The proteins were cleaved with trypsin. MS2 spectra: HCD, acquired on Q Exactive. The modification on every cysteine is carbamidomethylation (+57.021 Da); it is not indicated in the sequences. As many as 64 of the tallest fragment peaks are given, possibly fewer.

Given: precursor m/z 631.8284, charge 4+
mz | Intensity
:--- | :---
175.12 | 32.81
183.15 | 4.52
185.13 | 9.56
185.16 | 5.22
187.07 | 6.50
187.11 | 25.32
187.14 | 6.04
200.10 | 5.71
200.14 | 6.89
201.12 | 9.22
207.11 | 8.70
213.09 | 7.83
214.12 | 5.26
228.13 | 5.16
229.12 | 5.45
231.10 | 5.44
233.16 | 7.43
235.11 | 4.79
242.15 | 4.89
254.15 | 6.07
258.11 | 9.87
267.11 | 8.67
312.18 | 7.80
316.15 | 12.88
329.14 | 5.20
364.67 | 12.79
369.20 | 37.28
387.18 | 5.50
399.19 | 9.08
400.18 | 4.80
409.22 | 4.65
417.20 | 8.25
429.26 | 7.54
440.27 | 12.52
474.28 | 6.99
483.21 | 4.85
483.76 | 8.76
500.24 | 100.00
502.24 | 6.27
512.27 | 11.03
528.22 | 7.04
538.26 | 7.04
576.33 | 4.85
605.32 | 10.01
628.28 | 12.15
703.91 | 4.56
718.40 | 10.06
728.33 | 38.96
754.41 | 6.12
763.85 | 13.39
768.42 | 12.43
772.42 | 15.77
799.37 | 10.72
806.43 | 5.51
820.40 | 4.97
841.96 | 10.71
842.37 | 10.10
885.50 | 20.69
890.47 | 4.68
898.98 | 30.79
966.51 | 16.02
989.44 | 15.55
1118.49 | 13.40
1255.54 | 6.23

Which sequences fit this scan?
  SVETIKNIIASLHEFNPMMGHR, probability 99%

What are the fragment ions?
175.12: y1, 312.18: y2, 369.20: y3, 500.24: y4, 728.33: y6, 364.67: y6++, 842.37: y7, 989.44: y8, 1118.49: y9, 1255.54: y10, 628.28: y10++, 763.85: y13++, 820.40: y14++, 187.11: b2, 316.15: b3, 417.20: b4, 772.42: b7, 885.50: b8, 703.91: b13++, 768.42: b14++, 841.96: b15++, 898.98: b16++, 483.21: y4-NH3, 399.19: b4-H2O, 512.27: b5-H2O, 754.41: b7-H2O, 890.47: b16-NH3++, 185.13: IA internal, 200.14: NI-CO internal, 201.12: SL internal, 213.09: ET-H2O internal, 228.13: NI internal, 229.12: VE internal, 231.10: ET internal, 267.11: HE internal, 409.22: ASLH internal, 528.22: HEFN internal

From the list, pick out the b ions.
b2, b3, b4, b7, b8, b13, b14, b15 and b16.

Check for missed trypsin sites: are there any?
1: after K6.

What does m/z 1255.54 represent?
m/z 1255.54 corresponds to y10, i.e. the last 10 residues (HEFNPMMGHR), charge 1+.

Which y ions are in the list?
y1, y2, y3, y4, y6, y7, y8, y9, y10, y13 and y14.